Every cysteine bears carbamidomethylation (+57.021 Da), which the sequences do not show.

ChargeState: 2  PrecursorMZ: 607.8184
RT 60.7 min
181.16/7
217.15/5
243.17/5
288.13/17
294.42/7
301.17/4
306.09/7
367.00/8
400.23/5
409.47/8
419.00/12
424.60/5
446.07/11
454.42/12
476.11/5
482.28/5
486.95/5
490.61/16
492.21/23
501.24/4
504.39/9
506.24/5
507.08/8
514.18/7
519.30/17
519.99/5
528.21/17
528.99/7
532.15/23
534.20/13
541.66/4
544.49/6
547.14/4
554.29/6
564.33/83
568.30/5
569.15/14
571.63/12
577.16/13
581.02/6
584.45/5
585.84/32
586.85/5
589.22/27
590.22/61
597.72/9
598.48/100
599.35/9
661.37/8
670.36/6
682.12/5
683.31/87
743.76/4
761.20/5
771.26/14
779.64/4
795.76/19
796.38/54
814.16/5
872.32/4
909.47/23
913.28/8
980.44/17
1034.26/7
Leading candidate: FSALLNDCIR[Label:13C(6)]
Estimated confidence: very high, 99%
Also possible: none
Elemental formula: C46[13C]6H85N15O16S | Calculated monoisotopic mass: 1213.6221 Da | Bond coverage: 8 of 9 | From protein: Protein Niban 1 (Niban1, Q3UW53) | Location: 186-195 | Organism: Mus musculus
Ions assigned:
181.16	y_1
217.15	b_2-H2O
288.13	b_3-H2O
306.09	b_3
419.00	b_4
454.42	y_3
490.61	y_8++
514.18	b_5-H2O
532.15	b_5
534.20	y_9++
569.15	y_4
598.48	precursor-H2O++
683.31	y_5
761.20	b_7
796.38	y_6
909.47	y_7
980.44	y_8
1034.26	b_9

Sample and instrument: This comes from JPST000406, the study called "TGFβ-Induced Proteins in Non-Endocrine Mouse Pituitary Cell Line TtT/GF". Sample origin: Mus musculus. Experimental condition: strain: TtT/GF; material: cultured cells; silac mix: vehicle (light) and TGFβ (heavy); fraction: fraction 9. The proteins had been digested by trypsin. Acquired on LTQ Orbitrap. MS2 resolution: low (0.5 m/z tolerance).